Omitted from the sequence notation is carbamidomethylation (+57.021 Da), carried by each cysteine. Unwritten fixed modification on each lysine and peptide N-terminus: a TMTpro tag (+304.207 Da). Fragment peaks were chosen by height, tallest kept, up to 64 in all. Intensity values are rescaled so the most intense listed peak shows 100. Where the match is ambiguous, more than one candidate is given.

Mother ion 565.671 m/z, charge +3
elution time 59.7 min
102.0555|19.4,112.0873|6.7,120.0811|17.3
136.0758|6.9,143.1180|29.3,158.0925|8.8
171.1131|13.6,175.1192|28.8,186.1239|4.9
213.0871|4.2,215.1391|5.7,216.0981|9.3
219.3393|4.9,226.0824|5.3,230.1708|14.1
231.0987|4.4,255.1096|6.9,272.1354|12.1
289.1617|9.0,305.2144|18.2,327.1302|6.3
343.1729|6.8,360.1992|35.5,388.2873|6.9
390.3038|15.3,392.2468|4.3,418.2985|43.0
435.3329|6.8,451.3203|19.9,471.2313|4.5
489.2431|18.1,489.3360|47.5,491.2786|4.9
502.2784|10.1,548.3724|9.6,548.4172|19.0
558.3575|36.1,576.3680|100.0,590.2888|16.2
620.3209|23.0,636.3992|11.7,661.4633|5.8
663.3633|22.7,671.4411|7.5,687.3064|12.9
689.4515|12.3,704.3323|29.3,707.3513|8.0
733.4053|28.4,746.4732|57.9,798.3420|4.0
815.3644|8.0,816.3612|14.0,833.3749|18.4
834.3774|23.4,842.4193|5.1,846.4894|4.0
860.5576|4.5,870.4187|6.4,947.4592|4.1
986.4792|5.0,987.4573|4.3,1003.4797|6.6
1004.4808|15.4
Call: ADELINVGQK (90%)
Monoisotopic mass: 1693.9860 Da | Backbone bonds with an ion: 6 of 9 | Residues whose order the peaks leave open: A1-D2, N6-V7, G8-Q9
Marked peaks:
mz,ion
102.0555,E immonium
305.2144,cleaved tag
451.3203,y1
491.2786,b2
620.3209,b3
636.3992,y3
733.4053,b4
846.4894,b5
Looks chimeric with: LASIGLENTEANR, charge 3, m/z 564.65; its peaks: y1 175.1192, y2 289.1617, y3 360.1992, y4 489.2431, b2 489.3360, b3 576.3680, y5 590.2888, b4 689.4515, y6 704.3323, b5 746.4732, y7 833.3749, y9 1003.4797

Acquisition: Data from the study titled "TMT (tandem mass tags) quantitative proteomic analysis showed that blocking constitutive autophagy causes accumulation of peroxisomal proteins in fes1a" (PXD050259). The sample is from Arabidopsis thaliana. Recorded for this sample: material: seedlings; medium: MS solid medium. Protease for the digest: trypsin. Instrument = Q Exactive HF; fragmentation = HCD.